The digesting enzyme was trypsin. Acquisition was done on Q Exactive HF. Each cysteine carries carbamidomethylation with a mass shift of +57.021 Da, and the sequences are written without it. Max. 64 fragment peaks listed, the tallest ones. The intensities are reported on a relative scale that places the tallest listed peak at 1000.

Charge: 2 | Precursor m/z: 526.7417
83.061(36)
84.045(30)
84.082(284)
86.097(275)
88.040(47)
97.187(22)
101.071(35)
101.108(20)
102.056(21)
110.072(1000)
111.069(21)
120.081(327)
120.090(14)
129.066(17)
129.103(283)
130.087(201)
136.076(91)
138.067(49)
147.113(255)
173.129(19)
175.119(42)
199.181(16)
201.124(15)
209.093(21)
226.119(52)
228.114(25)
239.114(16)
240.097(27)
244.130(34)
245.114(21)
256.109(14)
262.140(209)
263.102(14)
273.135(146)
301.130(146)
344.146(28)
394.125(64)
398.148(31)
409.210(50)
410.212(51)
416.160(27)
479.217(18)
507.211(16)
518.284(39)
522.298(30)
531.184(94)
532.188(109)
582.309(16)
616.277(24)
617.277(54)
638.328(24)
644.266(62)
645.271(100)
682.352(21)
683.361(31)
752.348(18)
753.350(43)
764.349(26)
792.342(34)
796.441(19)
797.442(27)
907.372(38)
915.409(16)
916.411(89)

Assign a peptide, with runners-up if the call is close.
HYDDLFDK, firm

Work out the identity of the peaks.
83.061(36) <unknown>
84.045(30) <unknown>
84.082(284) <imm(K-17)>
86.097(275) <imm(L/I)>
88.040(47) <imm(D)>
97.187(22) <unknown>
101.071(35) <unknown>
101.108(20) <imm(K)>
102.056(21) <unknown>
110.072(1000) <imm(H)>
111.069(21) <unknown>
120.081(327) <imm(F)>
120.090(14) <unknown>
129.066(17) <unknown>
129.103(283) <y1-18>
130.087(201) <y1-17>
136.076(91) <imm(Y)>
138.067(49) <unknown>
147.113(255) <y1>
173.129(19) <unknown>
175.119(42) <unknown>
199.181(16) <unknown>
201.124(15) <unknown>
209.093(21) <unknown>
226.119(52) <unknown>
228.114(25) <unknown>
239.114(16) <unknown>
240.097(27) <unknown>
244.130(34) <y2-18>
245.114(21) <y2-17>
256.109(14) <unknown>
262.140(209) <y2>
263.102(14) <int FD>
273.135(146) <a2>
301.130(146) <b2>
344.146(28) <int DDL>
394.125(64) <int YDD>
398.148(31) <b3-18>
409.210(50) <y3>
410.212(51) <unknown>
416.160(27) <b3>
479.217(18) <unknown>
507.211(16) <int YDDL>
518.284(39) <unknown>
522.298(30) <y4>
531.184(94) <b4>
532.188(109) <unknown>
582.309(16) <unknown>
616.277(24) <a5>
617.277(54) <unknown>
638.328(24) <unknown>
644.266(62) <b5>
645.271(100) <unknown>
682.352(21) <unknown>
683.361(31) <unknown>
752.348(18) <y6>
753.350(43) <unknown>
764.349(26) <unknown>
792.342(34) <unknown>
796.441(19) <unknown>
797.442(27) <unknown>
907.372(38) <unknown>
915.409(16) <y7>
916.411(89) <unknown>

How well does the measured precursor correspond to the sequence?
Calculated m/z: 526.7378; error: +7.4 ppm.